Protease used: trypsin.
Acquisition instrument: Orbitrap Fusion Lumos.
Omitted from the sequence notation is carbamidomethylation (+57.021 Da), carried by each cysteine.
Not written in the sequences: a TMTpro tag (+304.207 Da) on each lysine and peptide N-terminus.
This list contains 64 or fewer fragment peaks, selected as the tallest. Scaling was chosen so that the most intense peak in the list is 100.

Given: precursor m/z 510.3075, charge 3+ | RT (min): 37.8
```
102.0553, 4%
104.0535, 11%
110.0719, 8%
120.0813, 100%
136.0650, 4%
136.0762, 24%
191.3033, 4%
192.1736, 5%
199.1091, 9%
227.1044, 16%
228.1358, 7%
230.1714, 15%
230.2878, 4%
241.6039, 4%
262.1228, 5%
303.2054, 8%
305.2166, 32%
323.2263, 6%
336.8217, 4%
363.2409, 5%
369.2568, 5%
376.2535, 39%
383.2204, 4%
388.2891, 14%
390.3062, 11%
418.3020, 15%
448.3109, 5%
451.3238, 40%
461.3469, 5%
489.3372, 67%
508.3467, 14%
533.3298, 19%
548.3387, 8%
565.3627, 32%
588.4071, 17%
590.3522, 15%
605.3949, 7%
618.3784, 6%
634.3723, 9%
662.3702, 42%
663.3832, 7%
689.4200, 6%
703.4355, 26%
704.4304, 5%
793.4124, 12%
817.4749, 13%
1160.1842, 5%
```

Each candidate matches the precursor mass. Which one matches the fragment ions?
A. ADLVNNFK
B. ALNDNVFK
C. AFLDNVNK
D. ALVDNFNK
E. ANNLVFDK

The answer is D.

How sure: confident
Fragment annotation: 451.3238 (y1+); 565.3627 (y2+); 376.2535 (b1+); 489.3372 (b2+); 588.4071 (b3+); 703.4355 (b4+); 817.4749 (b5+); 548.3387 (y2-NH3+); 461.3469 (a2+); 120.0813 (immonium F); 305.2166 (cleaved tag)